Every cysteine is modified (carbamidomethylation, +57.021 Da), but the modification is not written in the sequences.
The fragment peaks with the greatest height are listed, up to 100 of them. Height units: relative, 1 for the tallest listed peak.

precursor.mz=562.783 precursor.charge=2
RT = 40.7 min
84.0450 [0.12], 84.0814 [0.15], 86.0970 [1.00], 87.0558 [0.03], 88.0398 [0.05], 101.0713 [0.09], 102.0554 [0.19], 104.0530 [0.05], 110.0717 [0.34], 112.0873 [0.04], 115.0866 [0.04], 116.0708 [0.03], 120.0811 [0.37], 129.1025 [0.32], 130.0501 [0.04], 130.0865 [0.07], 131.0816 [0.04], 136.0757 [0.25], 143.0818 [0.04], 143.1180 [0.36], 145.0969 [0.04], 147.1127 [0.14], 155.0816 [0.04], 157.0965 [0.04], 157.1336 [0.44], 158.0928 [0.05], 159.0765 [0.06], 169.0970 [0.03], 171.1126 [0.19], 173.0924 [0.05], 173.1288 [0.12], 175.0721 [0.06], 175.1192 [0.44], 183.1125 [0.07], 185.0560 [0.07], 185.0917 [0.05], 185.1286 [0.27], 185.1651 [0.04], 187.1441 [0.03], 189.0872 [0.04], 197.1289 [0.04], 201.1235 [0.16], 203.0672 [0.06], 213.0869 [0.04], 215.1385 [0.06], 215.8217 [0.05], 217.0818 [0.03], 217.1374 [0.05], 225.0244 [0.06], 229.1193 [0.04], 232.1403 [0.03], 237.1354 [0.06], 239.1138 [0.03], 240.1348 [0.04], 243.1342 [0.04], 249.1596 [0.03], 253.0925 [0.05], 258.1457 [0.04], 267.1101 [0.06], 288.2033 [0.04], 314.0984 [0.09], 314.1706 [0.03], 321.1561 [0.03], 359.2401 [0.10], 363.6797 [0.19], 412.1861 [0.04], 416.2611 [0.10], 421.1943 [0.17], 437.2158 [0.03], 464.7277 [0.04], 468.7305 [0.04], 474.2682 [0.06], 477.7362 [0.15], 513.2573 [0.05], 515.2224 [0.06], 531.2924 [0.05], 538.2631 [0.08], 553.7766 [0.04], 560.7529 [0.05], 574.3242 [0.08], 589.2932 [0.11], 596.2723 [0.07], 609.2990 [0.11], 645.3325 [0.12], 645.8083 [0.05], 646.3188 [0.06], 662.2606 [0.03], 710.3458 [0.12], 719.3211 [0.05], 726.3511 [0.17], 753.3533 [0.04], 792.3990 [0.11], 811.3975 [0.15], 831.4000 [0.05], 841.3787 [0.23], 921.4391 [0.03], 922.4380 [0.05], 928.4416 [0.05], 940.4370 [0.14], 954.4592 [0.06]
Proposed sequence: ALETTATFDR 99%
Mods: none; Monoisotopic mass: 1123.5510 Da; Matched intensity: 36%; Backbone bonds with an ion: 7 of 9; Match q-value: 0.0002; Neutral mass: 1123.551 Da; Residues the ladder does not order: A1-L2, F8-D9
Assignments: Imm-E-H2O at 84.0450; Imm-L/I at 86.0970; Imm-D at 88.0398; Imm-E at 102.0554; Imm-R-NH3 at 112.0873; Imm-F at 120.0811; a2 at 157.1336; y1-NH3 at 158.0928; y1 at 175.1192; b2 at 185.1286; b3 at 314.1706; y3 at 437.2158; y4 at 538.2631; prec-H2O++ at 553.7766; y5 at 609.2990; y6 at 710.3458; y7 at 811.3975; y8 at 940.4370

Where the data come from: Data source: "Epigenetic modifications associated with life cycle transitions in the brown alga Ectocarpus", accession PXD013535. The sample material stems from Ectocarpus siliculosus. Experimental condition: strain: Ec32; material: histones from isolated nuclei; extract: acid-extracted histones, SDS-PAGE gel band, protease digest. Digestion was done with trypsin. Spectra from Q Exactive HF-X, fragmentation method HCD.